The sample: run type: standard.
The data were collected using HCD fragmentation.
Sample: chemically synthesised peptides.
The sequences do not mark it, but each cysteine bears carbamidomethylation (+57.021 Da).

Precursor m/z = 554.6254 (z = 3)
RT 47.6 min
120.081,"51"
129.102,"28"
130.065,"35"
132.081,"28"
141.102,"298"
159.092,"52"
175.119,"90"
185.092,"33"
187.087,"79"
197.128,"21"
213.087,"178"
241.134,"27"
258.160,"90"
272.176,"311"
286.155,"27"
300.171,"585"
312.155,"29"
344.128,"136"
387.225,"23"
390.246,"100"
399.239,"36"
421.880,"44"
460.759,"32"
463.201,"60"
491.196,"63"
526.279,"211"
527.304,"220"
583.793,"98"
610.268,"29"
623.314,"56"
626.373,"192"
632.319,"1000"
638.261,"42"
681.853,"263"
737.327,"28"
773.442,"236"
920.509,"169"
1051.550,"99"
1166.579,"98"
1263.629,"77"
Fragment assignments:
* 120.081 = imm. F
* 159.092 = imm. W
* 175.119 = y1
* 185.092 = internal-PD-28
* 197.128 = internal-VP
* 213.087 = internal-PD
* 258.160 = internal-WV-28
* 272.176 = a2
* 286.155 = internal-WV
* 300.171 = b2
* 312.155 = internal-VPD
* 344.128 = internal-PDM
* 387.225 = y6^2
* 390.246 = y3
* 399.239 = b3
* 421.880 = y10^3
* 460.759 = y7^2
* 491.196 = internal-PDMF
* 526.279 = y8^2
* 527.304 = y4
* 583.793 = y9^2
* 623.314 = y10-18^2
* 626.373 = y5
* 632.319 = y10^2
* 638.261 = internal-PDMFF
* 681.853 = y11^2
* 773.442 = y6
* 920.509 = y7
* 1051.550 = y8
* 1166.579 = y9
* 1263.629 = y10
What it could be: {"IWVPDMFFVHSKR": "99%"}
PTMs: none; Formula: C80H116N20O17S; Calculated monoisotopic mass: 1660.8548 Da; Bond coverage: 10 of 12; Measured neutral mass: 1660.854 Da